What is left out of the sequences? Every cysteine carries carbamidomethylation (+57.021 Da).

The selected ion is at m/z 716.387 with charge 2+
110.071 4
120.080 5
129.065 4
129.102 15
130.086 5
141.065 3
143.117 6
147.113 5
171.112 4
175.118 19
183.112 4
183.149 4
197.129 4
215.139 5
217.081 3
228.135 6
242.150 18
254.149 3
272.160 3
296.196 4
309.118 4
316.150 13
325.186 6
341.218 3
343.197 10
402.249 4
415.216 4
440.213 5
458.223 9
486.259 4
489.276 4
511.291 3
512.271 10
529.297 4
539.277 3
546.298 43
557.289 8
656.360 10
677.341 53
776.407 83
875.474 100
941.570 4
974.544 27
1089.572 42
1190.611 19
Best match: AGLTDVVVMGSNLR (prob. 0.99)
Chemical formula: C60H106N18O20S | Source protein: Transcription-repair-coupling factor (mfd, A0AAD3ZZ97) | Location: 1106-1119 | Measured neutral mass: 1430.759 Da
Assignments:
175.12 y1 +R
402.25 y3 +NL
489.28 y4 +S
546.30 y5 +G
677.34 y6 +M
776.41 y7 +V
875.47 y8 +V
974.54 y9 +V
1089.57 y10 +D
1190.61 y11 +T
129.07 b2 +AG
242.15 b3 +L
343.20 b4 +T
458.22 b5 +D
557.29 b6 +V
656.36 b7 +V
325.19 b4-H2O
440.21 b5-H2O
539.28 b6-H2O
529.30 a6
143.12 int GL-CO
171.11 int GL
197.13 int LT-H2O
215.14 int LT
217.08 int TD
228.14 int NL
254.15 int GLT-H2O
272.16 int GLT
316.15 int TDV
415.22 int TDVV

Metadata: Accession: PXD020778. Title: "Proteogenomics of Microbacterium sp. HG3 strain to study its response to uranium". The biological material was derived from Microbacterium sp. Proteins were separated by SDS-PAGE, gel bands were excised and digested with trypsin, and peptides were analysed by nanoLC-MS/MS with a 180-min gradient on a Q Exactive HF. Experimental condition: strain: HG3. Protease used: trypsin. Instrument: Q Exactive HF.